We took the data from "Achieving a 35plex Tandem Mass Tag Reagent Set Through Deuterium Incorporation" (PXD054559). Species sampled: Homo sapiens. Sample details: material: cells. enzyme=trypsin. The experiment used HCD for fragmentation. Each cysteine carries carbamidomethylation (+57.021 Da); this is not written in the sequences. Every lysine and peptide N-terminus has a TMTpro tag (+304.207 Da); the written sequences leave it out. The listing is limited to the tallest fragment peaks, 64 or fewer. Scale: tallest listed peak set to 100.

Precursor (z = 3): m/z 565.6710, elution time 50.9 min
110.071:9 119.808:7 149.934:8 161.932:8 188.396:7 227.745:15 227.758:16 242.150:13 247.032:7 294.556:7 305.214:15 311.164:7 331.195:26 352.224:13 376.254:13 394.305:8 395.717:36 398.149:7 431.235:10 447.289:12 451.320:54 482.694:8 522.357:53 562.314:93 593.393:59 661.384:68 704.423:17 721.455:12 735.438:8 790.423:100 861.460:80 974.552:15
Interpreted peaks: [(451.320, "y1 +K"), (522.357, "y2 +A"), (593.393, "y3 +A"), (721.455, "y4 +Q"), (376.254, "b1 +A"), (447.289, "b2 +A"), (562.314, "b3 +D"), (661.384, "b4 +V"), (790.423, "b5 +E"), (861.460, "b6 +A"), (974.552, "b7 +L"), (704.423, "y4-NH3"), (242.150, "internal LQ"), (305.214, "whole tag")]
Proposed sequence: AADVEALQAAK
Assignment confidence: confident, 99%
Calculated mass: 1693.9860 Da; Intensity explained: 74%; Bonds covered: 10 of 10; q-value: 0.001; Order taken from the database: none